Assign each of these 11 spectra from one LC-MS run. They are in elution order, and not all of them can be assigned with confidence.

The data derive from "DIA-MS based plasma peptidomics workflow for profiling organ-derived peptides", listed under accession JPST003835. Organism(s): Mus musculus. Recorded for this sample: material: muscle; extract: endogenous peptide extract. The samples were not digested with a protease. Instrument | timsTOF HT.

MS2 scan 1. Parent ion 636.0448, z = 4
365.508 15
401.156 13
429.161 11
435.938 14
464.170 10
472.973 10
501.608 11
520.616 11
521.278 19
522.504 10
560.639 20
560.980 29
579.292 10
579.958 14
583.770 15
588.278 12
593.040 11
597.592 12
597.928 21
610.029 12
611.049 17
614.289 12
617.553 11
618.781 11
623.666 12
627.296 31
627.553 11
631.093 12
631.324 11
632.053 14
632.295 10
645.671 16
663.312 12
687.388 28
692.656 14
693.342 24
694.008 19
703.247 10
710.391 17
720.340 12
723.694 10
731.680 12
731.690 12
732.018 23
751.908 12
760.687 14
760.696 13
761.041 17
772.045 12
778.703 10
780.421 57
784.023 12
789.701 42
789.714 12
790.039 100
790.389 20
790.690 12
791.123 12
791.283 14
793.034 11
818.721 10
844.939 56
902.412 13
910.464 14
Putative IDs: {"SSSSDGSNMEGESSYSKRKKSRF": "strong"}
Protein: Seminal vesicle secretory protein 4 (Svs4, P18419); Position in protein: 85-107; Neutral mass: 2540.150 Da
Fragment ions: 790.039: y21+++ isotope; 780.421: y13++; 844.939: y14++; 789.701: y21+++; 687.388: y11++; 693.342: y18+++; 732.018: y19+++ isotope; 910.464: y15++; 760.696: y20+++; 614.289: y22++++; 731.680: y19+++; 751.908: y12++; 501.608: y12+++; 520.616: y13+++; 818.721: y22+++

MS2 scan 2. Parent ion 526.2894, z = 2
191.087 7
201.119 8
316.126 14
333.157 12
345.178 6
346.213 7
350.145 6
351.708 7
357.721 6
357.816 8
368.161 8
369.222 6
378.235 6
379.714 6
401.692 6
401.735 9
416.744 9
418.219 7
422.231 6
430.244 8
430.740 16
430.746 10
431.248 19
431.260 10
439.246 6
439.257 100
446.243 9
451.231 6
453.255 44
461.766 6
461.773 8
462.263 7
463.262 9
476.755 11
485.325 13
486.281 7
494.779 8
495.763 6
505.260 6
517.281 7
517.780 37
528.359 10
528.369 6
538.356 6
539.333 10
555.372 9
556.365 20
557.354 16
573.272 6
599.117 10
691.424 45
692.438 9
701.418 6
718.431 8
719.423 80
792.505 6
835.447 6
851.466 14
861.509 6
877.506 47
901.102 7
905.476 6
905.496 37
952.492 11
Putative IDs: {"VTRKAYWQ": "strong"}
Neutral mass: 1050.564 Da
Fragment ions: 719.423: b6; 877.506: a7; 691.424: a6; 453.255: b7++; 905.496: b7; 517.780: precursor-NH3++; 556.365: b5; 316.126: y2-NH3; 851.466: y6; 485.325: b4; 333.157: y2; 952.492: y7; 476.755: y7++; 539.333: b5-NH3; 517.281: precursor-H2O++; 701.418: b6-H2O; 538.356: b5-H2O

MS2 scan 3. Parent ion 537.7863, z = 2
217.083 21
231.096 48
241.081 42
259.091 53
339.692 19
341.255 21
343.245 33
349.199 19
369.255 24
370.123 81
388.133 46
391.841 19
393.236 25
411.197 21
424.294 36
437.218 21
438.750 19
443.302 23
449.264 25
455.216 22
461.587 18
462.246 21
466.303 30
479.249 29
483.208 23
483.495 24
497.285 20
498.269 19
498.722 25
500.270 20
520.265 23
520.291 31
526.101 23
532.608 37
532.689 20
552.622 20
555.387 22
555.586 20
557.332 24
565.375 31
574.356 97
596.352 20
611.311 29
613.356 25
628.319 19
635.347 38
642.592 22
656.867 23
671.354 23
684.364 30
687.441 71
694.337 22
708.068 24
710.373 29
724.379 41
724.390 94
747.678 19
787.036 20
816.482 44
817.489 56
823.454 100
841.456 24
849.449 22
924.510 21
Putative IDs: {"EEELKIVTN": "strong"}
Protein: Tropomyosin beta chain (Tpm2, P58774); Position in protein: 194-202; Neutral mass: 1073.558 Da
Fragment ions: 823.454: b7-H2O; 574.356: y5; 724.390: b6-H2O; 370.123: b3-H2O; 687.441: y6; 259.091: b2; 231.096: a2; 388.133: b3; 816.482: y7; 241.081: b2-H2O; 611.311: b5-H2O; 557.332: y5-NH3; 841.456: b7; 483.208: b4-H2O; 341.255: int(KIV); 217.083: y2-NH3; 924.510: b8-H2O; 500.270: int(EELK)

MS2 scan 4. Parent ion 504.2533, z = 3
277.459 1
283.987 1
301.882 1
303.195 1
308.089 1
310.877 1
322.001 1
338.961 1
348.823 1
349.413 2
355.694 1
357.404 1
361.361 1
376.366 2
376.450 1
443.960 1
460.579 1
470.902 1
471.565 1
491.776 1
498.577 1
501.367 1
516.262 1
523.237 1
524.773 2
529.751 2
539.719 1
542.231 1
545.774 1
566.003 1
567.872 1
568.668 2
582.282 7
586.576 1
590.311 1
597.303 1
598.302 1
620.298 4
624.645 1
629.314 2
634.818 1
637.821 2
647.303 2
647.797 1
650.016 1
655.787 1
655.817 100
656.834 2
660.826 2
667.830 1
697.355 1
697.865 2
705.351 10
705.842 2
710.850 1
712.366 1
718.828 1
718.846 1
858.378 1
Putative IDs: {"TVFDRDNNRVGFA": "strong"}
Protein: Cathepsin D (Ctsd, P18242); Position in protein: 393-405; Neutral mass: 1509.738 Da
Fragment ions: 655.817: y11++; 705.351: y12++; 582.282: y10++; 637.821: b11++; 524.773: y9++; 647.303: y11-NH3++; 498.577: precursor-NH3+++

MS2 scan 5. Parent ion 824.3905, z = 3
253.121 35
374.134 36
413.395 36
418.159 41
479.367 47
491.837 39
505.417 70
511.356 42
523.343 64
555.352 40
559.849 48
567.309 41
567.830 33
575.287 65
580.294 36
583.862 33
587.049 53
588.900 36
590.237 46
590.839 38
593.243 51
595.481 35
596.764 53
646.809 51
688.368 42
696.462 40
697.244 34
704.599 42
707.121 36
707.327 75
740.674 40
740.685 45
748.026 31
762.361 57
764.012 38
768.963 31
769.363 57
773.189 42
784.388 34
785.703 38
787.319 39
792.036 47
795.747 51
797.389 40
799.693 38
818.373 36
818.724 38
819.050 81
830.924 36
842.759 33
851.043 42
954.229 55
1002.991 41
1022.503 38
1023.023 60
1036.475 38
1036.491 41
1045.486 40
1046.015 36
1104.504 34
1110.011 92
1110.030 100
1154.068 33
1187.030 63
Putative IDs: {"VSENSWSNFKSKHPSSISSESF": "weak"}
Neutral mass: 2470.150 Da
Fragment ions: 1110.030: b20++; 646.809: y12++; 1036.491: b19-H2O++; 1045.486: b19++; 818.724: precursor-NH3+++; 818.373: precursor-H2O+++; 253.121: y2; 784.388: y14++

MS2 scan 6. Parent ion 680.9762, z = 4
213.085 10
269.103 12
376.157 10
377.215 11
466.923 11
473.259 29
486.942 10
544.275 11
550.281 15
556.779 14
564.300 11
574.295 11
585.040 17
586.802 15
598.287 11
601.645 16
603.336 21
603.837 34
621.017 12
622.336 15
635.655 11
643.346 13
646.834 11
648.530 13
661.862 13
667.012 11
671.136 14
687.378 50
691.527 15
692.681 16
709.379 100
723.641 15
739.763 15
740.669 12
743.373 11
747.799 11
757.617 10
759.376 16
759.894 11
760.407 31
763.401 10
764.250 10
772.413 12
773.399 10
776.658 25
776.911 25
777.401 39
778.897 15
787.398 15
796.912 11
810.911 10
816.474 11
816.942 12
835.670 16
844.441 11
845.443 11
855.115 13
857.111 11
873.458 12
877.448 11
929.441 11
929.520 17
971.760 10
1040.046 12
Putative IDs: no peptide assigned
Neutral mass: 2719.876 Da

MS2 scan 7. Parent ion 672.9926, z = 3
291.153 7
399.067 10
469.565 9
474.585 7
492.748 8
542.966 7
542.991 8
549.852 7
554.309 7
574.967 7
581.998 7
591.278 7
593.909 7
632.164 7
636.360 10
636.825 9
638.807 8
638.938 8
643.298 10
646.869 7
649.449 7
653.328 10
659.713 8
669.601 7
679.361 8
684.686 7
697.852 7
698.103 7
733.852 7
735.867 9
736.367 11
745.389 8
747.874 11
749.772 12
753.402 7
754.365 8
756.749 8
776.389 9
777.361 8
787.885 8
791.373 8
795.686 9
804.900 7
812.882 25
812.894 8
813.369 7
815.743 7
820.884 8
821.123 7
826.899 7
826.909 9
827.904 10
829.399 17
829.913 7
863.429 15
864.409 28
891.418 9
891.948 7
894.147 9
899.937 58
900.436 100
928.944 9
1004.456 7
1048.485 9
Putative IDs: {"AFAAADSFDHKKFFQMVG": "weak"}
Neutral mass: 2015.956 Da
Fragment ions: 900.436: y16++ isotope; 899.937: y16++; 864.409: y15++; 736.367: y12++ isotope; 891.418: y16-NH3++; 735.867: y12++

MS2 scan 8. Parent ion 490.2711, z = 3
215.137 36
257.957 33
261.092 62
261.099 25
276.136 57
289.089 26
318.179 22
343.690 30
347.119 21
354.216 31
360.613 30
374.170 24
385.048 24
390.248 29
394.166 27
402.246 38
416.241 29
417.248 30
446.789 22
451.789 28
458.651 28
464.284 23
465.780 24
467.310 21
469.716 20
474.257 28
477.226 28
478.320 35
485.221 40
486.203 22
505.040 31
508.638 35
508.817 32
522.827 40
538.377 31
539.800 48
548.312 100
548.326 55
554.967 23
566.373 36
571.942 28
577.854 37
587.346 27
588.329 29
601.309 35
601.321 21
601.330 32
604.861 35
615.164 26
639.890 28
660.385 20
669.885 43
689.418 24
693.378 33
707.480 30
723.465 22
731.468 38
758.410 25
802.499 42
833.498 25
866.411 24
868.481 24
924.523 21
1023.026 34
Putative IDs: unidentified
Neutral mass: 1467.791 Da

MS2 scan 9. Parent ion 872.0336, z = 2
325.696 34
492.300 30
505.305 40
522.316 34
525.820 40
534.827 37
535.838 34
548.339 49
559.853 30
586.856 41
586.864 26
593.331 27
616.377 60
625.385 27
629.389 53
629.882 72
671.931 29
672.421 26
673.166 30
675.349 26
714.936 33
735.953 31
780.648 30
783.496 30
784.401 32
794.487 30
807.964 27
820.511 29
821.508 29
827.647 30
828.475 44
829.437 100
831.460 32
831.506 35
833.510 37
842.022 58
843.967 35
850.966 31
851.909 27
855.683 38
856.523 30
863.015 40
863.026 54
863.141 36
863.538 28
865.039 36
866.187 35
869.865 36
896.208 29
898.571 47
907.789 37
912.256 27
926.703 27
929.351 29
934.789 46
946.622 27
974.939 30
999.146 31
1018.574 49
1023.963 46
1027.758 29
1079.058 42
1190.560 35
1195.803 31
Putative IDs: unidentified
Neutral mass: 1742.053 Da

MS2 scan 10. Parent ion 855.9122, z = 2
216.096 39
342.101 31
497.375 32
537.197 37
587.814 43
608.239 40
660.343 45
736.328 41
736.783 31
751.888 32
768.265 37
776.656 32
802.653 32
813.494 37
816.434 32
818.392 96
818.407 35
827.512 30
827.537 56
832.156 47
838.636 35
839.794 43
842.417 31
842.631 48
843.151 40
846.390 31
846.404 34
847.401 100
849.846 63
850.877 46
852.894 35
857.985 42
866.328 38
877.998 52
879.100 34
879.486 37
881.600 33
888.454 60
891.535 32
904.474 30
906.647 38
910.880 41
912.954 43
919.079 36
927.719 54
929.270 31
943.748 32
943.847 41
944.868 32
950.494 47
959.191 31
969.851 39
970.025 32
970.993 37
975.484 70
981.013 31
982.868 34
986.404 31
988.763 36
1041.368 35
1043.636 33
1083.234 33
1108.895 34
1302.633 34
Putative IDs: {"[+42.0106]-SRFVQDLSKAMSQDG": "weak"}
Neutral mass: 1709.810 Da
Fragment ions: 847.401: precursor-NH3++; 818.392: b14++; 975.484: b8; 888.454: b7; 660.343: b5; 587.814: b10++; 736.328: y7; 608.239: y6; 537.197: y5

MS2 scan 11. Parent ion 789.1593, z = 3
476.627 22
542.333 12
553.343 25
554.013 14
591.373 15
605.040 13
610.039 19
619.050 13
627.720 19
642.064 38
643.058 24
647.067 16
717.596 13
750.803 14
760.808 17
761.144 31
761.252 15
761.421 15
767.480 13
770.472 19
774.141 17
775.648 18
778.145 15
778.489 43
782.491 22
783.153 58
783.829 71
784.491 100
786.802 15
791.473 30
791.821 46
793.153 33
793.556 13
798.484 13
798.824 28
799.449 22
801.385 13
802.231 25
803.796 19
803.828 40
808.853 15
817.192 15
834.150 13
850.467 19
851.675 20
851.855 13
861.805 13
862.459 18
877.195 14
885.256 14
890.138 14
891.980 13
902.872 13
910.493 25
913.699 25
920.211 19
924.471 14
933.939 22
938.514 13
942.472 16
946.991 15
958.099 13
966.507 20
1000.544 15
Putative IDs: not identified
Neutral mass: 2364.456 Da